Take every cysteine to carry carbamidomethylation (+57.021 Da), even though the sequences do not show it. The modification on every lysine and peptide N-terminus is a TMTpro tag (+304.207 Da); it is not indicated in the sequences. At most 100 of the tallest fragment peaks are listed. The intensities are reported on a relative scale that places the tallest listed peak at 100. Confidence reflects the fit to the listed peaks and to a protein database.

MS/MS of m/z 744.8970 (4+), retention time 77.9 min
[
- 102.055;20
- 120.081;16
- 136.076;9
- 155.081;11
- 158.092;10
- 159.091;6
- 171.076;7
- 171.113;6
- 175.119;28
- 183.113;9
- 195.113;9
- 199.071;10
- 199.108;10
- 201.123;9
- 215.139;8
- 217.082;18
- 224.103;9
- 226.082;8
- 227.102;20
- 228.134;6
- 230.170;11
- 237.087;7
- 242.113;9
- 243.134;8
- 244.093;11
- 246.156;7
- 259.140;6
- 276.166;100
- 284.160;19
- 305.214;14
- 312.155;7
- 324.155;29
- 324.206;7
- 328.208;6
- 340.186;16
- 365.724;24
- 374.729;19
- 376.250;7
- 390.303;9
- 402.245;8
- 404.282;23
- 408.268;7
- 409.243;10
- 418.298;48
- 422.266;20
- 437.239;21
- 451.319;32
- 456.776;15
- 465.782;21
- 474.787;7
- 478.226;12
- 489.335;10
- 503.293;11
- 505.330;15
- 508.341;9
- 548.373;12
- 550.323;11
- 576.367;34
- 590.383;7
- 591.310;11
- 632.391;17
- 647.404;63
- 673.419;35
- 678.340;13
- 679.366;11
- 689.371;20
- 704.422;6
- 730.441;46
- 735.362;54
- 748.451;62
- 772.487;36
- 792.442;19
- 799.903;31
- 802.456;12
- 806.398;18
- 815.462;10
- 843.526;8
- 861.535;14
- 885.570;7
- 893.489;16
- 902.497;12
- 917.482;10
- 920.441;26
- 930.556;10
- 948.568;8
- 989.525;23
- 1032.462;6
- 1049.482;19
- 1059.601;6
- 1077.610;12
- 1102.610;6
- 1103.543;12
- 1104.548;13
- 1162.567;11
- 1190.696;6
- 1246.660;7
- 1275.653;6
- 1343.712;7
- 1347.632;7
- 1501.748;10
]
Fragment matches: 175.119: y1 +R, 276.166: y2 +T, 478.226: y4 +SD, 591.310: y5 +L, 678.340: y6 +S, 735.362: y7 +G, 806.398: y8 +A, 920.441: y9 +N, 1049.482: y10 +E, 1162.567: y11 +L, 1275.653: y12 +L, 1501.748: y14 +PE, 799.903: y15++ +P, 404.282: b1 +V, 505.330: b2 +T, 576.367: b3 +A, 647.404: b4 +A, 748.451: b5 +T, 861.535: b6 +L, 948.568: b7 +S, 1077.610: b8 +E, 1190.696: b9 +L, 158.092: y1-NH3, 259.140: y2-NH3, 1032.462: y10-NH3, 730.441: b5-H2O, 843.526: b6-H2O, 930.556: b7-H2O, 1059.601: b8-H2O, 548.373: a3, 171.113: int(TP-CO), 183.113: int(LS-H2O), 195.113: int(PP), 199.071: int(SE-H2O), 199.108: int(TP), 201.123: int(LS), 215.139: int(TL), 217.082: int(SE), 226.082: int(EN-H2O), 227.102: int(PE), 243.134: int(EL), 244.093: int(EN), 324.155: int(PPE), 340.186: int(PEL), 437.239: int(PPEL), 550.323: int(PPELL), 679.366: int(PPELLE), 102.055: imm(E), 305.214: whole tag
Peptide call: VTAATLSELSTPPELLENAGSLSDTR (confidence 50%); else VTAATISELSTPPELLENAGSLSDTR (confidence 50%)
Neutral mass: 2975.559 Da

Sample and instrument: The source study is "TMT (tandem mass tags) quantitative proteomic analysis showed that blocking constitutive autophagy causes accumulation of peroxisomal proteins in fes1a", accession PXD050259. The sample under study is from Arabidopsis thaliana. Sample details: material: seedlings; medium: MS solid medium. Protease: trypsin. Instrument = Q Exactive HF; fragmentation = HCD.